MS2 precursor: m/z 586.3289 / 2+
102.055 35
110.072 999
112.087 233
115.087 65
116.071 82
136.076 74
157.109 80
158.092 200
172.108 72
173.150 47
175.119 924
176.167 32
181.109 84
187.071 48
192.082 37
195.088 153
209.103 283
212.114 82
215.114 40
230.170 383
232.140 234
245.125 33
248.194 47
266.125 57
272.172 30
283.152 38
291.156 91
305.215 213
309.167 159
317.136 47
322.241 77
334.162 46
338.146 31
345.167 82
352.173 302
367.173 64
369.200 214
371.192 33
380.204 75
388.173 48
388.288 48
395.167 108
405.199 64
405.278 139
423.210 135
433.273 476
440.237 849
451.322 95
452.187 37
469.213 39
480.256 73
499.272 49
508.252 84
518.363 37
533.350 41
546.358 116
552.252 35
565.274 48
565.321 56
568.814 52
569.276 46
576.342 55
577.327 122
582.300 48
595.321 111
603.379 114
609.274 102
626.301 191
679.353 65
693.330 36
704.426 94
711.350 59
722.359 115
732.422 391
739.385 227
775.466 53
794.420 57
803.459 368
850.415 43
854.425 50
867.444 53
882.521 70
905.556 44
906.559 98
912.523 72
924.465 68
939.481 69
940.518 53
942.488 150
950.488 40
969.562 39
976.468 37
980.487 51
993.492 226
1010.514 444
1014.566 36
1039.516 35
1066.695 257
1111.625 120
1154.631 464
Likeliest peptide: [TMTpro]-QLGEAHGR, probability 99%
Monoisotopic mass: 1170.6430 Da; Error: +0.2 ppm; Matched intensity: 61%; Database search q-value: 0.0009; Organism: Homo sapiens; Precursor neutral mass: 1170.643 Da; Order not shown by the fragments: none
Identified fragments: [(102.055, "immonium E"), (110.072, "immonium H"), (112.087, "immonium R-NH3"), (157.109, "y1-H2O"), (158.092, "y1-NH3"), (175.119, "y1"), (181.109, "int AH-CO"), (187.071, "int GE"), (195.088, "int HG"), (209.103, "int AH"), (215.114, "y2-NH3"), (232.140, "y2"), (266.125, "int AHG"), (305.215, "tag ion"), (338.146, "int EAH"), (352.173, "y3-NH3"), (369.200, "y3"), (371.192, "int LGEA"), (395.167, "int GEAH"), (405.278, "a1"), (423.210, "y4-NH3"), (433.273, "b1"), (440.237, "y4"), (499.272, "b7++"), (518.363, "a2"), (546.358, "b2"), (552.252, "y5-NH3"), (569.276, "y5"), (577.327, "precursor-H2O++"), (603.379, "b3"), (609.274, "y6-NH3"), (626.301, "y6"), (704.426, "a4"), (722.359, "y7-NH3"), (732.422, "b4"), (739.385, "y7"), (775.466, "a5"), (803.459, "b5"), (912.523, "a6"), (940.518, "b6")]

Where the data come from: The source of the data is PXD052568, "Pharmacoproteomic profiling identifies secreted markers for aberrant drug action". Sample origin: Homo sapiens. The study profiled the effects of 46 drugs and 8 tool compounds with different levels of liver-injury concern on the secretome of HepaRG hepatocyte-like cells, using TMT-based proteomics. Intracellular thermal proteome profiling was used to link dysregulated mechanisms to extracellular markers. Sample conditions: strain: HepaRG. The protease here was trypsin.